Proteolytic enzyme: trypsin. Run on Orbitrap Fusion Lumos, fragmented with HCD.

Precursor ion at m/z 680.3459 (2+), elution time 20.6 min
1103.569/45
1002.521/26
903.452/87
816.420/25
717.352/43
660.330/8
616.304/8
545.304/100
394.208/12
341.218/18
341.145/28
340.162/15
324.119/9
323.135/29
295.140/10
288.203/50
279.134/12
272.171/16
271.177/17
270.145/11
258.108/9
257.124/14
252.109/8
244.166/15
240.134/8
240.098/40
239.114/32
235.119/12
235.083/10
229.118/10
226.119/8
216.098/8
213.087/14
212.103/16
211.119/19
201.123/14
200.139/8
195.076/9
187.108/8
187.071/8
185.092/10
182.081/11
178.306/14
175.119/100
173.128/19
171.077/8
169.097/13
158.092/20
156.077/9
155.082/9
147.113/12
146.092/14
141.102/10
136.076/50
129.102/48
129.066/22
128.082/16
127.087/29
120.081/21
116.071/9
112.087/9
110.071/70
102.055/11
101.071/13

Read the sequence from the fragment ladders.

In neutral form, the 2+ precursor at m/z 680.3459 has a mass of 1358.677 Da.

The y-ion series, read from the C-terminus, with a start of 19.018 (water plus a proton):
y1 175.119: +156.101 = R
y2 288.203: +113.084 = L/I
y ion 545.304: +257.101 = a gap that could be A + W, or E + Q
y ion 660.330: +115.026 = D
y ion 717.352: +57.022 = G
y ion 816.420: +99.068 = V
y ion 903.452: +87.032 = S
y ion 1002.521: +99.069 = V
y ion 1103.569: +101.048 = T
Taking the last y ion from MH+ leaves 256.12 = maybe Q + Q

Result: [256.12 Da]TVSVGD[257.101 Da]LR, incomplete where a mass is shown. L is written for L/I.

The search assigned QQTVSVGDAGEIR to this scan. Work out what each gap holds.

256.12 Da is QQ, whose residues add up to 256.117.
257.101 Da is AGE, whose residues add up to 257.101.
Calculated mass 1358.679 Da; observed 1358.677 Da.

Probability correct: 99%
Explained peaks: 175.119 is y1+; 288.203 is y2+; 545.304 is y5+; 660.330 is y6+; 717.352 is y7+; 816.420 is y8+; 903.452 is y9+; 1002.521 is y10+; 1103.569 is y11+; 257.124 is b2+; 158.092 is y1-NH3+; 271.177 is y2-NH3+; 239.114 is b2-H2O+; 240.098 is b2-NH3+; 340.162 is b3-H2O+; 341.145 is b3-NH3+; 101.071 is a1+; 129.066 is internal-AG; 169.097 is internal-VS-H2O; 173.128 is internal-TV-CO; 187.071 is internal-DA; 187.108 is internal-VS; 201.123 is internal-TV; 258.108 is internal-AGE; 102.055 is immonium E; 112.087 is immonium R-NH3